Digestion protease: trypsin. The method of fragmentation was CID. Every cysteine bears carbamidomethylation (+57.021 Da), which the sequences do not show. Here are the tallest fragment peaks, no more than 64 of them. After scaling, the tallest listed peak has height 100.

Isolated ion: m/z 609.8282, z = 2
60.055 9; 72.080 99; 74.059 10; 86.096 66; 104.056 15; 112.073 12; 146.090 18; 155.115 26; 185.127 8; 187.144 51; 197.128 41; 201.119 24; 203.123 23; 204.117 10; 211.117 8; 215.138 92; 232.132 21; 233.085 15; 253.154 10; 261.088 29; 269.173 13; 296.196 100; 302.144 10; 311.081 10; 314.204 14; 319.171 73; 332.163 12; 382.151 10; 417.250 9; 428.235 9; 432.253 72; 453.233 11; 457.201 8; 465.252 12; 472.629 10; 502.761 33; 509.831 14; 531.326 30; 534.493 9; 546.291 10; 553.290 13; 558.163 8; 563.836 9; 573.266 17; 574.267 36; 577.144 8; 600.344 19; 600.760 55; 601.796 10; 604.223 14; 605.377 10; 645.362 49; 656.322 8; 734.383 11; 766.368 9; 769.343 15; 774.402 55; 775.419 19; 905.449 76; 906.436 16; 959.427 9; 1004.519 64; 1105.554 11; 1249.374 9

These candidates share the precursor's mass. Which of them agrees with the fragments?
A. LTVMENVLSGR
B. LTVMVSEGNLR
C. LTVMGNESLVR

A, namely LTVMENVLSGR. Totals of matched b and y ions: 13 for A, 9 for B and 9 for C.

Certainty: 99%
What each peak is: y3 319.171, y4 432.253, y5 531.326, y6 645.362, y7 774.402, y8 905.449, y8++ 453.233, y9 1004.519, y9++ 502.761, y10 1105.554, y10++ 553.290, b2 215.138, b3 314.204, y3-NH3 302.144, b2-H2O 197.128, b3-H2O 296.196, a2 187.144, int(ME) 261.088, int(TVM) 332.163, imm V 72.080, imm T 74.059, imm L/I 86.096, imm M 104.056